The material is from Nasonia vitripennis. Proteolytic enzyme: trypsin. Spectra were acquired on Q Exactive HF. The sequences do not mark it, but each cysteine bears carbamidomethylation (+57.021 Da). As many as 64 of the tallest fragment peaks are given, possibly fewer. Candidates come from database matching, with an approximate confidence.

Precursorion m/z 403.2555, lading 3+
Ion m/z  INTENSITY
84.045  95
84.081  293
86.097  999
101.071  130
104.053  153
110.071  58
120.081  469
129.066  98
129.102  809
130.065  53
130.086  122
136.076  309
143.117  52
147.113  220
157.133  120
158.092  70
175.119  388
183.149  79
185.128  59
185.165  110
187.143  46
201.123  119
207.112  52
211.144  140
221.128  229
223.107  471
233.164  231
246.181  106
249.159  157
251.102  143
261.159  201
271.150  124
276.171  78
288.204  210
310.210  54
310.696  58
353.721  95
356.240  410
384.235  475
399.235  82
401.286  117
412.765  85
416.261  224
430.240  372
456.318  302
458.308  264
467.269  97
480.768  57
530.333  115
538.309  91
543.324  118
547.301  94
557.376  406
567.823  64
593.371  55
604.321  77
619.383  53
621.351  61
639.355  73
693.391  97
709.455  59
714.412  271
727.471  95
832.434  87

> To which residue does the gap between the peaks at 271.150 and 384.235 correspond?
Subtraction gives 113.085, which matches the residue mass of leucine or isoleucine (L/I) (113.084).

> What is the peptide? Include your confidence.
RGGIPGTLPLVK (firm, 99%)

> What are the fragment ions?
86.097 imm L/I
129.102 y1-H2O
384.235 b4
356.240 a4
456.318 y4
84.081 imm K-NH3
147.113 y1
271.150 b3
130.086 y1-NH3
246.181 y2
727.471 y7
538.309 b6
412.765 y8++
639.355 b7
621.351 b7-H2O
709.455 y7-H2O
310.210 int. PLV
Likely interfering peptide: TFKDLGMQLR/3 at m/z 403.55, with y1 175.119, y2 288.204, y3 416.261, y4 547.301, y5 604.321, y7 832.434